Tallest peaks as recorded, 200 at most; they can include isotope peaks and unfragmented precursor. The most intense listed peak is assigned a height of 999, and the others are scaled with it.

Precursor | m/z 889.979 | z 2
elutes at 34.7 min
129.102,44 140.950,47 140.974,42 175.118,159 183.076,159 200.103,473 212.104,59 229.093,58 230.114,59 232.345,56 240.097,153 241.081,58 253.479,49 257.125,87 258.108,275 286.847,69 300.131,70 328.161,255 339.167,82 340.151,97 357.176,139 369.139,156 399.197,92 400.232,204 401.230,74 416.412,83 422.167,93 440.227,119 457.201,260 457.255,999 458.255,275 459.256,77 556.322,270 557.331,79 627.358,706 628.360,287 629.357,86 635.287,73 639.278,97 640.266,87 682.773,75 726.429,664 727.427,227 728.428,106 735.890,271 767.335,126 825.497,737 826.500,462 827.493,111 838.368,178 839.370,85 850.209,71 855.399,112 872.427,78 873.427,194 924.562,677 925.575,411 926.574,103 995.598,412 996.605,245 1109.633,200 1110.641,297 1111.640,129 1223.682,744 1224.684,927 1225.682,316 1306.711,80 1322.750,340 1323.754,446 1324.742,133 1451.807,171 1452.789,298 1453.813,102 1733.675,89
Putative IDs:
  AQQEVNNAVVVAVGPGAR 99%
Modifications: none; Monoisotopic mass: 1777.9435 Da; Matched intensity: 77%; Bonds covered: 14 of 17; From protein: 10 kDa heat shock protein, mitochondrial (LOC103505344, A0A1S4E6N7); Measured neutral mass: 1777.943 Da; Residues the ladder does not order: A1-Q2, P15-A17
Peak labels:
175.118,y1
400.232,y4
457.255,y5
556.322,y6
627.358,y7
726.429,y8
825.497,y9
924.562,y10
995.598,y11
1109.633,y12
1223.682,y13
1322.750,y14
1451.807,y15
200.103,b2
328.161,b3
457.201,b4
855.399,b8
440.227,y5-NH3
183.076,b2-NH3
767.335,b7-NH3
838.368,b8-NH3
212.104,int(GPG)
229.093,int(NN)
230.114,int(QE-CO)
240.097,int(QE-H2O)
257.125,int(QQ)
258.108,int(QE)
300.131,int(NNA)
339.167,int(QEV-H2O)
357.176,int(QEV)
399.197,int(VNNA)
458.255,y5 M+1
459.256,y5 M+2
628.360,y7 M+1
727.427,y8 M+1
728.428,y8 M+2
826.500,y9 M+1
839.370,b8-NH3 M+1
996.605,y11 M+1
1224.684,y13 M+1
1225.682,y13 M+2
1323.754,y14 M+1

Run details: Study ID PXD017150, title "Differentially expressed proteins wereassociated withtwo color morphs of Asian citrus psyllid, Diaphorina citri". The sample was prepared from Diaphorina citri. The proteins were cleaved with trypsin. Instrument used: Q Exactive.